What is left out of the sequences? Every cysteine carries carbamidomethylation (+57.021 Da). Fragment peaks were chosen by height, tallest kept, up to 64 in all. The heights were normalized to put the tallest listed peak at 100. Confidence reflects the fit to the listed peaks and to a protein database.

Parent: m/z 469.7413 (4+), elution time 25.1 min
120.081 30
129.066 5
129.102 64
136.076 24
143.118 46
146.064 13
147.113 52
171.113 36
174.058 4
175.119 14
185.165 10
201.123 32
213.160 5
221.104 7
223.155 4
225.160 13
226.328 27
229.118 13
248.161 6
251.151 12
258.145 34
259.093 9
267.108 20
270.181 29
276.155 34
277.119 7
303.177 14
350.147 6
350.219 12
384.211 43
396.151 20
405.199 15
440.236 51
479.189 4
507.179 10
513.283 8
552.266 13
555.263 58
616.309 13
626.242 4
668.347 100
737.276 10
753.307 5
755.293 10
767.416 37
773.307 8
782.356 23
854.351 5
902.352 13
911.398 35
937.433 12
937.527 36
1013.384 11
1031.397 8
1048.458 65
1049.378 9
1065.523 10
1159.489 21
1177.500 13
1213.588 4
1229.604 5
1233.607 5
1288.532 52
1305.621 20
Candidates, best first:
* HLVYESDQDKDGKLTK - fairly confident
Formula: C81H130N22O29 | Theoretical neutral mass: 1874.9374 Da | Share of listed intensity explained: 14% | Bond coverage: 5 of 15 | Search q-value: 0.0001 | From protein: Calumenin (Calu, O35783) | Protein's organism: Rattus norvegicus | Order taken from the database: H1-L2, E5-L14
Matched peaks:
120.081 30 unknown
129.066 5 unknown
129.102 64 y1-18
136.076 24 Imm-Y
143.118 46 unknown
146.064 13 unknown
147.113 52 y1
171.113 36 unknown
174.058 4 unknown
175.119 14 unknown
185.165 10 unknown
201.123 32 unknown
213.160 5 unknown
221.104 7 unknown
223.155 4 a2
225.160 13 unknown
226.328 27 unknown
229.118 13 unknown
248.161 6 y2
251.151 12 b2
258.145 34 unknown
259.093 9 unknown
267.108 20 unknown
270.181 29 unknown
276.155 34 unknown
277.119 7 unknown
303.177 14 unknown
350.147 6 unknown
350.219 12 b3
384.211 43 unknown
396.151 20 unknown
405.199 15 unknown
440.236 51 unknown
479.189 4 unknown
507.179 10 unknown
513.283 8 b4
552.266 13 unknown
555.263 58 unknown
616.309 13 unknown
626.242 4 unknown
668.347 100 unknown
737.276 10 unknown
753.307 5 unknown
755.293 10 unknown
767.416 37 unknown
773.307 8 unknown
782.356 23 unknown
854.351 5 unknown
902.352 13 unknown
911.398 35 unknown
937.433 12 unknown
937.527 36 unknown
1013.384 11 unknown
1031.397 8 unknown
1048.458 65 unknown
1049.378 9 unknown
1065.523 10 unknown
1159.489 21 unknown
1177.500 13 unknown
1213.588 4 unknown
1229.604 5 unknown
1233.607 5 unknown
1288.532 52 unknown
1305.621 20 unknown
Likely also present: GLVLDHGAR, charge 2, m/z 469.26; its peaks: b2 171.113, y1 175.119, b3 270.181, y3 303.177, y4 440.236, y5 555.263, y6 668.347, y7 767.416

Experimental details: Material from Rattus norvegicus was analysed. Conditions of this sample: strain: Brown Norway; material: visual cortex. Proteins were subjected to digestion with trypsin. Source instrument: Orbitrap Exploris 480.